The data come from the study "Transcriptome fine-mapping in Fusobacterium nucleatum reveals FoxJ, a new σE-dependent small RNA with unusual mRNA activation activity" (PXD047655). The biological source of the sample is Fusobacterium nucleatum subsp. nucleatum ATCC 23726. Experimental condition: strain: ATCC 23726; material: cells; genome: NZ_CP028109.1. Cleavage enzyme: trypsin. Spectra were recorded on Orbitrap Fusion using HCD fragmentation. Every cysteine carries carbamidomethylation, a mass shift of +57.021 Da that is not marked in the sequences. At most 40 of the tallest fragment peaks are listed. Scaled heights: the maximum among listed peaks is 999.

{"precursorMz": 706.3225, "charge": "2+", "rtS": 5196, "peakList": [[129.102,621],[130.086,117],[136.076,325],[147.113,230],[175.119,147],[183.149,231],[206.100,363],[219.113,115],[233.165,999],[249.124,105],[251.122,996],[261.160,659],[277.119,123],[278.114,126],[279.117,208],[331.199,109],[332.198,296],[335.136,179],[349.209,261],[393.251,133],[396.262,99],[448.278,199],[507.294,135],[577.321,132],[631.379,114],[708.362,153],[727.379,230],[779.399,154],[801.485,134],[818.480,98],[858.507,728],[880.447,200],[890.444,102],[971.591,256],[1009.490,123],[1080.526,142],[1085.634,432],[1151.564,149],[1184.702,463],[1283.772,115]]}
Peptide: MFENYGYNFVK (prob. 0.99)
Mods: none; Calculated monoisotopic mass: 1410.6278 Da; Matched intensity: 31%; Source protein: Histidine--tRNA ligase (hisS, Q8RGJ5); Organism: Fusobacterium nucleatum; Neutral mass: 1410.630 Da; Stretches of unproven order: M1-F2, E3-N4, G6-Y7, F9-V10
Labelled peaks: 251.122 -> a2, 129.102 -> y1-H2O, 136.076 -> immonium Y, 147.113 -> y1, 727.379 -> y6, 279.117 -> b2, 335.136 -> internal-NYG, 507.294 -> y4, 393.251 -> y3, 130.086 -> y1-NH3, 890.444 -> y7
Likely also present: LFAAETAMEVTTK (2+), giving 261.160 -> b2, 332.198 -> b3, 349.209 -> y3, 448.278 -> y4, 577.321 -> y5, 708.362 -> y6, 779.399 -> y7, 880.447 -> y8, 1009.490 -> y9, 1080.526 -> y10, 1151.564 -> y11